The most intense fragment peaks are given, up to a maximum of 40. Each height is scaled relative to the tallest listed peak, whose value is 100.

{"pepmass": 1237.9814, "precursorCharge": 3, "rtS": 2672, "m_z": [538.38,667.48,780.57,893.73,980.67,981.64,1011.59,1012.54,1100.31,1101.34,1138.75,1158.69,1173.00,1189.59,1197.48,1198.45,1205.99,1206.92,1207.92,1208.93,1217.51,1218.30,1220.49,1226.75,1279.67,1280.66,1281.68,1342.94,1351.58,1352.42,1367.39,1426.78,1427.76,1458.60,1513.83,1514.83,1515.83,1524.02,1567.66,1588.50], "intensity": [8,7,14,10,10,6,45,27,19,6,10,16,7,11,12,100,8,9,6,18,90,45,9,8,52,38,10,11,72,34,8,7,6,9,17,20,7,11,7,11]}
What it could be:
#1 TGQEYK[TMTpro]PGNPPAEIGQNISSNSSASILESK[TMTpro] (0.90)
Modifications: a TMTpro tag on K6 and a TMTpro tag on K30
Precursor mass error: -0.7 ppm
Cleavages seen: 11 of 29
Source protein: Bifunctional glutamate/proline--tRNA ligase (EPRS1, P07814)
Protein's organism: Homo sapiens
Peak annotations: y2 at 538.38, y3 at 667.48, y4 at 780.57, y5 at 893.73, y6 at 980.67, y6 13C at 981.64, b6 at 1011.59, b6 13C at 1012.54, b18++ at 1100.31, y8 at 1138.75, y21++ at 1217.51, b9 at 1279.67, b9 13C at 1280.66, y24++ at 1351.58, y11 at 1426.78, y11 13C at 1427.76, y12 at 1513.83, y25++ at 1567.66

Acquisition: Organism(s): Homo sapiens. Experimental condition: strain: HEK293T; material: cultured cells; extract: AHA-labelled newly synthesized proteins, streptavidin enrichment. Protease for the digest: trypsin. Precursors were fragmented using CID; instrument: Orbitrap Fusion Lumos. Fragments were measured at unit resolution, so match them within 0.5 m/z.